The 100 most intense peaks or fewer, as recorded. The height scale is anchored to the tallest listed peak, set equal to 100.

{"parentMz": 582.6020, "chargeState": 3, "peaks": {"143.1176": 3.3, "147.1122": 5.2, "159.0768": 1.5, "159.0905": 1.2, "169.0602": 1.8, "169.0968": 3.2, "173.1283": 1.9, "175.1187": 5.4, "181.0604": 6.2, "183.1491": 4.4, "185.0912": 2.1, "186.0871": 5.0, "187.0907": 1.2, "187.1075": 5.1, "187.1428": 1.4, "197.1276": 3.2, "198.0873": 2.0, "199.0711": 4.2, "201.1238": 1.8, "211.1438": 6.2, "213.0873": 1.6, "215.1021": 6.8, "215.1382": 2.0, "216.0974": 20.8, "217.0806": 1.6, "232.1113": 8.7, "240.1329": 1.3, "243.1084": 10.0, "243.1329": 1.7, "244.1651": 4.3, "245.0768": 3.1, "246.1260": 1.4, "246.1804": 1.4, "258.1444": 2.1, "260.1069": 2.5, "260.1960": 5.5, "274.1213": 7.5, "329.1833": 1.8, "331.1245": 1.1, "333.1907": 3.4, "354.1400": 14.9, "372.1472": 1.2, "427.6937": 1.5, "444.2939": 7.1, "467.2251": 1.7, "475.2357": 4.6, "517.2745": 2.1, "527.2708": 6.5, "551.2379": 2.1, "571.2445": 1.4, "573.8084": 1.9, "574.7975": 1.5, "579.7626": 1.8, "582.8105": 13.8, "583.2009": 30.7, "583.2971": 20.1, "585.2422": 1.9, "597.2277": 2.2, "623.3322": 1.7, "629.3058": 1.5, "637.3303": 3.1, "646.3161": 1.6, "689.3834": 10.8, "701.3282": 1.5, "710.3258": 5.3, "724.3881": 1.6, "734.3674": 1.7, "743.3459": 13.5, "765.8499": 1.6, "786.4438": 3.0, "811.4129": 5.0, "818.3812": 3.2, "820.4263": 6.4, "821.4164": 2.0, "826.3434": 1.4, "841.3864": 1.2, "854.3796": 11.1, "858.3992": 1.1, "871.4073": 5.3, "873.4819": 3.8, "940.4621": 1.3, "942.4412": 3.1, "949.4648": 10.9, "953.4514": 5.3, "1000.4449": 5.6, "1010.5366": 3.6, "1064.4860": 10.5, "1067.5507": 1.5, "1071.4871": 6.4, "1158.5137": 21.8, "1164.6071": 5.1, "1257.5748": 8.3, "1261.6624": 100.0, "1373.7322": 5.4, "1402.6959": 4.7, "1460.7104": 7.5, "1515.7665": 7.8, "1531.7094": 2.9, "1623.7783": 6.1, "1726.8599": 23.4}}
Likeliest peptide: SQLC[Carbamidomethyl]VSAEQSEGHWK (confidence 0.99)
Mods: carbamidomethylation on C4 | Molecular formula: C73H112N22O26S | Calculated mass: 1744.7839 Da | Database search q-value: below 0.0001 | Protein match: Secretory phospholipase A2 receptor (PLA2R1, Q13018) | Position in protein: 475-489 | Species: Homo sapiens | Measured neutral mass: 1744.784 Da
Annotated peaks: 147.1122 is y1 +K, 333.1907 is y2 +W, 527.2708 is y4 +GH, 743.3459 is y6 +SE, 871.4073 is y7 +Q, 1000.4449 is y8 +E, 1071.4871 is y9 +A, 1158.5137 is y10 +S, 579.7626 is y10^2, 1257.5748 is y11 +V, 765.8499 is y13^2 +LC[Carbamidomethyl], 216.0974 is b2 +SQ, 329.1833 is b3 +L, 854.3796 is y7-17, 427.6937 is y7-17^2, 198.0873 is b2-18, 199.0711 is b2-17, 571.2445 is b5-17, 240.1329 is int. VSA-18, 258.1444 is int. VSA, 159.0905 is imm(W)

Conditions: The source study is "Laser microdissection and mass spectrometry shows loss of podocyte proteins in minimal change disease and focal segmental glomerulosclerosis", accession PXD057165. Species sampled: Homo sapiens. Sample details: material: kidney glomeruli (laser-microdissected, FFPE biopsy); clinical group: membranous nephropathy. The sample was digested using trypsin. The instrument in this experiment was Q Exactive.